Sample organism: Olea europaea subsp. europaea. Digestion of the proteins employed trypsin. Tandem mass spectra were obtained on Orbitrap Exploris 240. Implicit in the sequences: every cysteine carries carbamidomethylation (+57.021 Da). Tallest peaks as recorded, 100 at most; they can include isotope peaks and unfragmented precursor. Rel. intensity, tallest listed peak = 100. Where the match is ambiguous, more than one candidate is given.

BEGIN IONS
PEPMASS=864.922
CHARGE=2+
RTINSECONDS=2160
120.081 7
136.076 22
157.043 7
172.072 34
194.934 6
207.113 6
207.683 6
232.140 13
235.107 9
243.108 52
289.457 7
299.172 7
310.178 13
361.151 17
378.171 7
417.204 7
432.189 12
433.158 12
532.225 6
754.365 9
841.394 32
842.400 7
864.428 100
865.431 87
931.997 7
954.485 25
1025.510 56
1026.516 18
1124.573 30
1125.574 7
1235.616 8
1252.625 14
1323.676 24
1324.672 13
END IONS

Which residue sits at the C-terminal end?
Lysine, K.

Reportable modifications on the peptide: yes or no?
Nope.

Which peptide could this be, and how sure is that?
- GNAYAQVAISTEDVYK	99%

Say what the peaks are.
y2 310.178, y6 754.365, y7 841.394, y8 954.485, y9 1025.510, y10 1124.573, y11 1252.625, y12 1323.676, b2 172.072, b3 243.108, y11-NH3 1235.616, int AY-CO 207.113, int AY 235.107, int AQV 299.172, int STED 433.158, immonium Y 136.076, y7 isotope 842.400, y9 isotope 1026.516, y10 isotope 1125.574, y12 isotope 1324.672